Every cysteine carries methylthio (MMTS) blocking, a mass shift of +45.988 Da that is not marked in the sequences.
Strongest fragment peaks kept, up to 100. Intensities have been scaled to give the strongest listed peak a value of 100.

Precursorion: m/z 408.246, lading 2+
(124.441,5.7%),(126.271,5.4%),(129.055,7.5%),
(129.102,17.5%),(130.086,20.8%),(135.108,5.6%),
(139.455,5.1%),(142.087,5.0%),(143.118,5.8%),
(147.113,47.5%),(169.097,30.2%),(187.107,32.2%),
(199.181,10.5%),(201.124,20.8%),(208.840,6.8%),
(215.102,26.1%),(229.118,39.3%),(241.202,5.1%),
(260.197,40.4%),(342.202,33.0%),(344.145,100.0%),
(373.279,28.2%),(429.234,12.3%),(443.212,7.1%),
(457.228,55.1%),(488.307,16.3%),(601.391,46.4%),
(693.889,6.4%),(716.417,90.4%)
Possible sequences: {"VDLDLLK": 0.90, "VDLDLIK": 0.05}
Mass alone cannot separate the I and L versions.
Modified residues: none
Cleavages seen: 6 of 6
Peak identities (top candidate): y1 (147.113); y2 (260.197); y3 (373.279); y4 (488.307); y5 (601.391); y6 (716.417); b2 (215.102); b4 (443.212); y1-18 (129.102); y1-17 (130.086); a2 (187.107); int DL-28 (201.124); int DL (229.118); int LDL (342.202); int DLD (344.145); int DLDL (457.228)

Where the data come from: The sample material stems from Marchantia polymorpha. The digesting enzyme was trypsin. Acquisition: HCD on Orbitrap Exploris 480.